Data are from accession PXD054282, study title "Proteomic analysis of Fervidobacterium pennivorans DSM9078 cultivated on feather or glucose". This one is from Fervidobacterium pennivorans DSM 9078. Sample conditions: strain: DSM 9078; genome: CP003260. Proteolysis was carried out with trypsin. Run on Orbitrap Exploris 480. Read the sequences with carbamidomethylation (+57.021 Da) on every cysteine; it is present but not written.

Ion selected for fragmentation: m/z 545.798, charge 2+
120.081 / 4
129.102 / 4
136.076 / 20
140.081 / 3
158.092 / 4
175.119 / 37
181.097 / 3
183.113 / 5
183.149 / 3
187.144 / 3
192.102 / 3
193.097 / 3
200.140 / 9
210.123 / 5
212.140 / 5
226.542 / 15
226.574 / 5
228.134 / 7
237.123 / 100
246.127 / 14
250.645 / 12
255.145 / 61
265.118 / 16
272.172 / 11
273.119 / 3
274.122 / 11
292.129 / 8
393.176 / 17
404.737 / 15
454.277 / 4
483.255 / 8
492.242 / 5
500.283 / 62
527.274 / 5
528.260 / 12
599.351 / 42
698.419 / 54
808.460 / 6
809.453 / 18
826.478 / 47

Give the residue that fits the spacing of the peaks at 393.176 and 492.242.
Peak-to-peak difference 99.066; matches valine (V), residue mass 99.068.

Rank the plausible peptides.
TYQVVPIDR
Chance of being right: 99%

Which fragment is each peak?
237.123 a2, 500.283 y4, 698.419 y6, 826.478 y7, 599.351 y5, 175.119 y1, 136.076 imm(Y), 809.453 y7-NH3, 393.176 b3, 265.118 b2, 404.737 y7-H2O²⁺, 250.645 y4²⁺, 200.140 QV-CO internal, 483.255 y4-NH3, 292.129 YQ internal, 228.134 QV internal, 808.460 y7-H2O, 492.242 b4, 158.092 y1-NH3, 273.119 y2-NH3

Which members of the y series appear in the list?
y1, y4, y5, y6 and y7.

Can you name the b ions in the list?
b2, b3 and b4.